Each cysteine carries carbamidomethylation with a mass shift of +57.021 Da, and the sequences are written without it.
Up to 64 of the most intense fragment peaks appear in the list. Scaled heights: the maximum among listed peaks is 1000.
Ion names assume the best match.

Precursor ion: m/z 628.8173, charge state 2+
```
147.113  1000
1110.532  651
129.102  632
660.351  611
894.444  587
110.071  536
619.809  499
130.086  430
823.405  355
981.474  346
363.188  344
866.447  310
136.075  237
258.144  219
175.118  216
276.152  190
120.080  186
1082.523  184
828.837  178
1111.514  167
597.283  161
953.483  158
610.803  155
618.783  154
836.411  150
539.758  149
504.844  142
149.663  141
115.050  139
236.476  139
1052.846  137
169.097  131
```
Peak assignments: {"147.113": "y1 +K", "276.152": "y2 +E", "363.188": "y3 +S", "597.283": "y5 +YA", "660.351": "b5", "823.405": "b6 +Y", "894.444": "b7 +A", "981.474": "b8 +S", "1110.532": "b9 +E", "129.102": "y1-H2O", "130.086": "y1-NH3", "258.144": "y2-H2O", "1082.523": "y9-H2O", "866.447": "a7", "953.483": "a8", "619.809": "precursor-H2O^2+", "120.080": "imm. F", "136.075": "imm. Y"}
ID: RQFVEYASEK
Certainty: secure, 99%
PTMs: none
Theoretical neutral mass: 1255.6197 Da
Mass error: +0.3 ppm
Share of listed intensity explained: 74%
Bonds covered: 5 of 9
Species: Mus musculus

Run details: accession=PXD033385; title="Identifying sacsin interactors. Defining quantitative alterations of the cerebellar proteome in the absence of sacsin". Organisms in this study: Homo sapiens and Mus musculus. Conditions of this sample: strain: C57BL/6; material: cerebellum; genotype: wild type; extract: whole tissue lysate (8 M urea); method: Orbitrap Exploris 480. The protease here was trypsin. Fragmentation was done with HCD.